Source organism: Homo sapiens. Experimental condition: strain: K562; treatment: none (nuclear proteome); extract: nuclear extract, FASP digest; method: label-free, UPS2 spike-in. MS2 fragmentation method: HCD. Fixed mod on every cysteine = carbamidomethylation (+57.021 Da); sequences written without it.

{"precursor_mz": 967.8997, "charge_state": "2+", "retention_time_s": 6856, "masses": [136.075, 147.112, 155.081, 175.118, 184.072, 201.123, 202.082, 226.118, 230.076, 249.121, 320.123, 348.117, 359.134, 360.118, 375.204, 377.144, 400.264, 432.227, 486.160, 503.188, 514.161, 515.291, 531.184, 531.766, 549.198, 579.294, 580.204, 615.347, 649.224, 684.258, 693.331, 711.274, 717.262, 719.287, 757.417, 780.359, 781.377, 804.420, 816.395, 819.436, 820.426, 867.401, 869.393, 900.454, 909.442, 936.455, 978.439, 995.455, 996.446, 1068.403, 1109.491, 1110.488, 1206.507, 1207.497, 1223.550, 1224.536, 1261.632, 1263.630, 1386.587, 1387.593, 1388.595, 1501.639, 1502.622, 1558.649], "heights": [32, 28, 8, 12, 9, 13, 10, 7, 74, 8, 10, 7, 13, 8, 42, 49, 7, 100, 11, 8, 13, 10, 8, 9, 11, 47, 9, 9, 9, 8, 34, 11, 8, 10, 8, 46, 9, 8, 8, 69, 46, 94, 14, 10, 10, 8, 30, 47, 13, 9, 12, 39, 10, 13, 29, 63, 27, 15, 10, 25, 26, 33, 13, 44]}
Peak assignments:
| m/z | ion |
|---|---|
| 147.11 | y1 |
| 375.20 | y3 |
| 432.23 | y4 |
| 579.29 | y5 |
| 693.33 | y6 |
| 780.36 | y7 |
| 867.40 | y8 |
| 995.46 | y9 |
| 1110.49 | y10 |
| 1224.54 | y11 |
| 1387.59 | y12 |
| 1501.64 | y13 |
| 1558.65 | y14 |
| 230.08 | b2 |
| 377.14 | b3 |
| 711.27 | b6 |
| 1068.40 | b9 |
| 978.44 | y9-NH3 |
| 1206.51 | y11-H2O |
| 1207.50 | y11-NH3 |
| 359.13 | b3-H2O |
| 360.12 | b3-NH3 |
| 531.18 | b5-NH3 |
| 202.08 | a2 |
| 155.08 | int GP |
| 320.12 | int DFG |
| 136.08 | Y immonium |
| 1388.60 | y12 iso1 |
Possible peptides:
#1 NDFGNYNN(deam)QSSNFGPMK, probability 65%
#2 NDFGNYNNQ(deam)SSNFGPMK, probability 30%